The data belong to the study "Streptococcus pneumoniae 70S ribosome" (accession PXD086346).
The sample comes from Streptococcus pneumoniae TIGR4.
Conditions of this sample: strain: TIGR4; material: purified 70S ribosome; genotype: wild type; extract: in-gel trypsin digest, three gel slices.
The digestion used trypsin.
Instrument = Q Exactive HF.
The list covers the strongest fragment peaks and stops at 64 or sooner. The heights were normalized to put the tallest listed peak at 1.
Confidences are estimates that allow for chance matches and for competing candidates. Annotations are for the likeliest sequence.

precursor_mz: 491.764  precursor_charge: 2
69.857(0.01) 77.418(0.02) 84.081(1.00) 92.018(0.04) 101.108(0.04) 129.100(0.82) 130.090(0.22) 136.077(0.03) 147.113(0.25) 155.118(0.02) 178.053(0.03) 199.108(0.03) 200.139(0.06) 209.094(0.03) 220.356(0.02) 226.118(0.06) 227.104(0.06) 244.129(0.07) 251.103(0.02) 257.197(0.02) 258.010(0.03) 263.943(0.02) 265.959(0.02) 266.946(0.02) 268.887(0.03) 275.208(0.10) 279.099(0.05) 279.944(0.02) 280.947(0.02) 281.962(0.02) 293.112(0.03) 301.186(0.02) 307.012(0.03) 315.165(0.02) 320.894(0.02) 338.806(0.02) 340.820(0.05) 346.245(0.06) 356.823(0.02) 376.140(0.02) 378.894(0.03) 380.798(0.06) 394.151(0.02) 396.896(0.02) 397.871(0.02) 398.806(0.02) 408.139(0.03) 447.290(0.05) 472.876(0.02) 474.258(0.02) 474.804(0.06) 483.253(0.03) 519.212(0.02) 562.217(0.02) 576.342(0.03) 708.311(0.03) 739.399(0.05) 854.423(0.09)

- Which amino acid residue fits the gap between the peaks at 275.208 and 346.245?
  The step is 71.037; alanine (A) has residue mass 71.037 and matches it.

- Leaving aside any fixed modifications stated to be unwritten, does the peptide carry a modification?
  No, none.

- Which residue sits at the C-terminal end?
  Lysine, K.

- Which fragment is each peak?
  y1 +K = 147.113 | y2 +K = 275.208 | y3 +A = 346.245 | y4 +T = 447.290 | y6 +YE = 739.399 | y7 +D = 854.423 | b2 +KD = 244.129 | y2-18 = 257.197 | b2-18 = 226.118 | b2-17 = 227.104 | b4-17 = 519.212 | a1 = 101.108 | precursor-17^2 = 483.253 | internal TAK = 301.186 | internal DYE = 408.139 | imm(K-17) = 84.081 | imm(Y) = 136.077

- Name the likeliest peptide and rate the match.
  KDYETAKK (prob. 0.99)

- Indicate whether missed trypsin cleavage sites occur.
  No cut occurred after K1 and K7, so the count is 2.

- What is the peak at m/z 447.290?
  At m/z 447.290: y4, corresponding to the last 4 residues (TAKK), charge 1+.

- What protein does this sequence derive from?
  Pneumococcal surface protein A (pspA, A0A0H2UMZ8), residues 59 to 66.

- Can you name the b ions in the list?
  b2.